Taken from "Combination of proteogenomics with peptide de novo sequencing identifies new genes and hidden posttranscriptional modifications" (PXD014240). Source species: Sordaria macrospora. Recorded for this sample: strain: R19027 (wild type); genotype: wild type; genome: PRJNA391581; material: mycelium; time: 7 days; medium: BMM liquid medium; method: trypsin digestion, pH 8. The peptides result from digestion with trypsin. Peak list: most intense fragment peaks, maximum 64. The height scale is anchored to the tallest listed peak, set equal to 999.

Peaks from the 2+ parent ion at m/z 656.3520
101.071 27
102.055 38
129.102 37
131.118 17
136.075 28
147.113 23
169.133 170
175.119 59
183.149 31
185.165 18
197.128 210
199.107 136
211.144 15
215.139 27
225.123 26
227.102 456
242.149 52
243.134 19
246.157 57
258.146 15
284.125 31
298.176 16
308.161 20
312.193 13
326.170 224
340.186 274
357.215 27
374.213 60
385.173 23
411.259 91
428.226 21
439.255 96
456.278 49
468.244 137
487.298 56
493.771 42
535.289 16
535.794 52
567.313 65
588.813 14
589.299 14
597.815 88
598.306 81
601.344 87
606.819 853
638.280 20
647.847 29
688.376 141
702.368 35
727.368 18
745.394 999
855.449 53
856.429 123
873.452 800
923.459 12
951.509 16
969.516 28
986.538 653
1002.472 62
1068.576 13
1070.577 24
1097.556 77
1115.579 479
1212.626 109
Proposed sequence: VPELQGSNLQAR (prob. 99%)
Calculated monoisotopic mass: 1310.6943 Da
Mass error: -3.7 ppm
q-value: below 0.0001
Source protein: FAD-binding domain-containing protein (SMACR_07304, A0A8S8ZJW4)
Species: Sordaria macrospora
Observed mass: 1310.689 Da
Marked peaks: y1 = 175.12, y2 = 246.16, y3 = 374.21, y4 = 487.30, y5 = 601.34, y6 = 688.38, y7 = 745.39, y8 = 873.45, y9 = 986.54, y9^2+ = 493.77, y10 = 1115.58, y11 = 1212.63, y11^2+ = 606.82, b2 = 197.13, b3 = 326.17, b4 = 439.26, b5 = 567.31, y8-H2O = 855.45, y8-NH3 = 856.43, y8-H2O^2+ = 428.23, y9-NH3 = 969.52, y11-H2O^2+ = 597.82, y11-NH3^2+ = 598.31, b3-H2O = 308.16, a2 = 169.13, a3 = 298.18, a4 = 411.26, parent-NH3^2+ = 647.85, PE-CO internal = 199.11, EL-CO internal = 215.14, EL-H2O internal = 225.12, PE internal = 227.10, LQ internal = 242.15, EL internal = 243.13, PEL internal = 340.19, PELQ internal = 468.24, Q immonium = 101.07, E immonium = 102.06